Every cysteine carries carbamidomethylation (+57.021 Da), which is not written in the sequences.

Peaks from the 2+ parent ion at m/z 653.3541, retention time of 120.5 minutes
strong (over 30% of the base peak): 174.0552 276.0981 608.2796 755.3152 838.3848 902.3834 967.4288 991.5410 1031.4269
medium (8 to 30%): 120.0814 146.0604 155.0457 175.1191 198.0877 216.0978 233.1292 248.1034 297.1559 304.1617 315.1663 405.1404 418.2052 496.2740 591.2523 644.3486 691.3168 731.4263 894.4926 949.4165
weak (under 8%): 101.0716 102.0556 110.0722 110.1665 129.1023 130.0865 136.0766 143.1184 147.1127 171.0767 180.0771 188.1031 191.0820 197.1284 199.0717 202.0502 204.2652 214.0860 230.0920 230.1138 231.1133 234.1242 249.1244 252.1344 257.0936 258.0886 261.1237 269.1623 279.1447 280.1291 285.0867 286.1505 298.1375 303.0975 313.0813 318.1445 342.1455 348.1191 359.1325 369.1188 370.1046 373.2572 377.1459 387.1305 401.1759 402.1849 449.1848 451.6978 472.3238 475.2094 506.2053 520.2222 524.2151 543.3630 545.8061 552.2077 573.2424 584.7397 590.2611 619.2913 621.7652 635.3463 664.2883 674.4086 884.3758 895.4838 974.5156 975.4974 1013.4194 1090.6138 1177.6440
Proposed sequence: QSVPYGMAVVVR
Confidence in the match: 0.99
Also possible: none found
PTMs: none
Formula: C58H96N16O16S
Theoretical neutral mass: 1304.6911 Da
Error: +2.0 ppm
Explained intensity: 32%
Cleavages seen: 10 of 11
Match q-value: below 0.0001
Source protein: Junctophilin-2 (JPH2, Q9BR39)
Residues: 145-156
Protein's organism: Homo sapiens
Observed mass: 1304.694 Da
Residues the ladder does not order: none
Ions assigned:
y(1)	175.1191
y(3)	373.2572
y(4)	472.3238
y(5)	543.3630
y(6)	674.4086
y(7)	731.4263
y(8)	894.4926
y(9)	991.5410
y(9)^2+	496.2740
y(10)	1090.6138
y(10)^2+	545.8061
y(11)	1177.6440
b(2)	216.0978
b(3)	315.1663
y(9)-NH3	974.5156
b(2)-H2O	198.0877
b(2)-NH3	199.0717
b(3)-H2O	297.1559
b(3)-NH3	298.1375
a(1)	101.0716
a(2)	188.1031
precursor-H2O^2+	644.3486
int PYG	318.1445
int PYGM	449.1848
int PYGMA	520.2222
int PYGMAV	619.2913
imm. Y	136.0766

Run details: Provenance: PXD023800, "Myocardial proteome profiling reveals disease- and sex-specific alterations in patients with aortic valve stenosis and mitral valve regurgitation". The sample under study is from Homo sapiens. The sample: run type: pooled QC; method: Q Exactive HF-X, label-free data-dependent acquisition, unfractionated. Protein cleavage by trypsin. Fragmentation method: HCD.